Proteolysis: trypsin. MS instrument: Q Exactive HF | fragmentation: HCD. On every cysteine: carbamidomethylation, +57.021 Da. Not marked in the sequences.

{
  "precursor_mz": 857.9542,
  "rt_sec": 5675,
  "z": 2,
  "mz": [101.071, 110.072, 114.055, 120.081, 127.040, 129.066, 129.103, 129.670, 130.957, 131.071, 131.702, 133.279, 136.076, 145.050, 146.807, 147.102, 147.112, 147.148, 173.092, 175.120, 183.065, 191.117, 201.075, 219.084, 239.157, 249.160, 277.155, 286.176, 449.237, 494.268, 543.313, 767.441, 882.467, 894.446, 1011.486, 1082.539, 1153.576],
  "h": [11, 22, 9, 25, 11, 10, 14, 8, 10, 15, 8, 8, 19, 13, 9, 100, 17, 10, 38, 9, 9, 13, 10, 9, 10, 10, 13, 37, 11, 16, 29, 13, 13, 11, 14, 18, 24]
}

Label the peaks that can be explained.
| m/z | ion |
|---|---|
| 147.112 | y1 +K |
| 767.441 | y7 |
| 882.467 | y8 +N[+0.9840] |
| 1082.539 | y10 +AE |
| 1153.576 | y11 +A |
| 173.092 | b2 +TA |
| 286.176 | b3 +L |
| 449.237 | b4 +Y |
| 129.103 | y1-18 |
| 110.072 | Imm-H |
| 136.076 | Imm-Y |

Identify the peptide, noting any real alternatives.
TALYLAAEN[+0.9840]GHVEVVK
Posterior probability: 0.98
Competing matches: none

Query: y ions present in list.
y1, y7, y8, y10 and y11.

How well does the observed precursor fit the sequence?
Using the theoretical m/z of 857.9542, one obtains an error of +0.1 ppm.

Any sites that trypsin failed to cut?
No.